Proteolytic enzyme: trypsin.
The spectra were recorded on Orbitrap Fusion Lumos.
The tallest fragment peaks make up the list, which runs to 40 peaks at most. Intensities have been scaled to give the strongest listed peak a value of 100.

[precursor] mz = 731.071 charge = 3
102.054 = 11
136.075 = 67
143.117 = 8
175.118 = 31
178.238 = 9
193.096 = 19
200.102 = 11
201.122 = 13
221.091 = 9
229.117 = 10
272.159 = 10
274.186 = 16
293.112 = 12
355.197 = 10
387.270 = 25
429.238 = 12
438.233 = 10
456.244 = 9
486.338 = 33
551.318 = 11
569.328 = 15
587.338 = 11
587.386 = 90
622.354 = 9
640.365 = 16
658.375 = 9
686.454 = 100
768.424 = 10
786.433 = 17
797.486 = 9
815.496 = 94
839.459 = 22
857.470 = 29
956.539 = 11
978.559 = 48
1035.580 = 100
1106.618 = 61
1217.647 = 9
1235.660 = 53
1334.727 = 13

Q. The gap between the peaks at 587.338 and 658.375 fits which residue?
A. The spacing comes out at 71.037. That corresponds to alanine (A), residue mass 71.037.

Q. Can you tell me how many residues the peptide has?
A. Peptide length = 21 residues.

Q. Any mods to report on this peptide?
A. No reportable modification.

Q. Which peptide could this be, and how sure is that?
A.
#1 TGLTTLAQAVEAGYEVTVLVR (prob. 0.99)

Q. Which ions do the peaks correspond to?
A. 102.054 is Imm-E; 136.075 is Imm-Y; 175.118 is y1; 193.096 is int(GY-CO); 200.102 is int(AQ); 201.122 is int(VT); 221.091 is int(GY); 229.117 is int(VE); 272.159 is b3; 274.186 is y2; 293.112 is int(YE); 355.197 is b4-H2O; 387.270 is y3; 456.244 is b5-H2O; 486.338 is y4; 569.328 is b6-H2O; 587.338 is b6; 587.386 is y5; 640.365 is b7-H2O; 658.375 is b7; 686.454 is y6; 768.424 is b8-H2O; 786.433 is b8; 797.486 is y7-H2O; 815.496 is y7; 839.459 is b9-H2O; 857.470 is b9; 956.539 is b10; 978.559 is y8; 1035.580 is y9; 1106.618 is y10; 1217.647 is y11-H2O; 1235.660 is y11; 1334.727 is y12

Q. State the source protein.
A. NAD(P)-binding domain-containing protein (BLVRB, A0ABI8AMI3), residues 15 to 35.

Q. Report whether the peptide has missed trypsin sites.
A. There are none.

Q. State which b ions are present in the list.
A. b3, b6, b7, b8, b9 and b10.